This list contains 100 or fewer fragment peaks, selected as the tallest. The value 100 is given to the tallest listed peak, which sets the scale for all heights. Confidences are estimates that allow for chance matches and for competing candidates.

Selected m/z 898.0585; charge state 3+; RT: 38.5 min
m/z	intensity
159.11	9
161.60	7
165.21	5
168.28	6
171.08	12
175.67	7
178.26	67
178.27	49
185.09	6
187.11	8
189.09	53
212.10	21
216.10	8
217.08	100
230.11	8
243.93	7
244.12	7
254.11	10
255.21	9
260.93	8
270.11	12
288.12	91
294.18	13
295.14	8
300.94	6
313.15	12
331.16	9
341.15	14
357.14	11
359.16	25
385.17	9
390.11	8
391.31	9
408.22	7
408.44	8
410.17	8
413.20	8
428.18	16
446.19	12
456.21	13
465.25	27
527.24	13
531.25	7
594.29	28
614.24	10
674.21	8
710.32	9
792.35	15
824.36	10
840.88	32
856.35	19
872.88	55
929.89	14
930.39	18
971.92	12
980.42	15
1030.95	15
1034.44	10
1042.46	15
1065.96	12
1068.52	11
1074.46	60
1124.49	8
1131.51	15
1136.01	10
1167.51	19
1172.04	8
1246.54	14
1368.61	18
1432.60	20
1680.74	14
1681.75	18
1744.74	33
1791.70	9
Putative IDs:
- SEAASVSTTNPSQGEDFKM(ox)DEGNFK (confidence 0.99)
Modifications: oxidation on M19 | Elemental formula: C111H170N30O46S | Error: -2.6 ppm | Intensity explained: 71% | Bonds covered: 18 of 24 | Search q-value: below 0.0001 | Precursor neutral mass: 2691.154 Da | Order taken from the database: S1-E2, S12-Q13, G14-E15, F17-K18, M19-D20, F24-K25
Fragment assignments: 294.18 = y2+, 408.22 = y3+, 465.25 = y4+, 594.29 = y5+, 856.35 = y7+, 1131.51 = y9+, 1246.54 = y10+, 1432.60 = y12+, 824.36 = y14++, 1744.74 = y15+, 872.88 = y15++, 929.89 = y16++, 980.42 = y17++, 1030.95 = y18++, 1074.46 = y19++, 1167.51 = y21++, 217.08 = b2+, 288.12 = b3+, 359.16 = b4+, 446.19 = b5+, 792.35 = y7-CH4SO+, 1368.61 = y12-CH4SO+, 1680.74 = y15-CH4SO+, 840.88 = y15-CH4SO++, 1042.46 = y19-CH4SO++, 270.11 = b3-H2O+, 341.15 = b4-H2O+, 428.18 = b5-H2O+, 527.24 = b6-H2O+, 189.09 = a2+, 331.16 = a4+, 159.11 = int. SV-CO, 185.09 = int. PS, 187.11 = int. SV, 212.10 = int. NP, 216.10 = int. TN, 230.11 = int. AAS, 295.14 = int. TNP-H2O, 313.15 = int. TNP, 614.24 = int. PSQGED, 930.39 = y16++ isotope, 1681.75 = y15-CH4SO+ isotope

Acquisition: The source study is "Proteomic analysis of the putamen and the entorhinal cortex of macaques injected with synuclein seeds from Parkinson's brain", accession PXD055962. The sample: organism: Papio (baboon). Enzyme: trypsin. Spectra were acquired by HCD fragmentation; the instrument was Orbitrap Fusion Lumos.